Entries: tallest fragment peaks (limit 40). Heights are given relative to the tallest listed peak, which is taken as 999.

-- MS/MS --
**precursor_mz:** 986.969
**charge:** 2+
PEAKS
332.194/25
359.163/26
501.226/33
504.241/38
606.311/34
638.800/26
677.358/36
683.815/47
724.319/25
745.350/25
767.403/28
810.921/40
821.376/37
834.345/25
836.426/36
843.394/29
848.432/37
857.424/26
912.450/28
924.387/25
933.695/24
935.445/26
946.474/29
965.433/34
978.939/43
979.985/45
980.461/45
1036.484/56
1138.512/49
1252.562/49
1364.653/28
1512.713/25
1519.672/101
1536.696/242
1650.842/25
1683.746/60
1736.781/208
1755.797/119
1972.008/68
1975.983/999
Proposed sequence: DQSPASHEIATNLGDFAIS 90%
Modifications: none; Formula: C84H129N23O32; Calculated monoisotopic mass: 1971.9174 Da; Share of listed intensity explained: 27%; Cleavages seen: 6 of 18; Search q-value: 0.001; Observed mass: 1971.923 Da; Termini: one end was not made by the enzyme
Assignments:
b8-H2O: 834.35
y8: 836.43
b9: 965.43
b10: 1036.48
b13: 1364.65
b15-NH3: 1519.67
b15: 1536.70
b16: 1683.75
b17-H2O: 1736.78

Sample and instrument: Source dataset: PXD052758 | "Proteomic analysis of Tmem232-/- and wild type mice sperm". The biological source of the sample is Mus musculus. Conditions of this sample: material: sperm from caudal epididymis; time: 8 weeks old; multiplexed genotypes: Tmem232 knockout and wild type. Digestion protease: trypsin. The instrument used was timsTOF Pro. These are deconvoluted peaks, so an ion of higher charge, the precursor included, can appear at its 1+ m/z.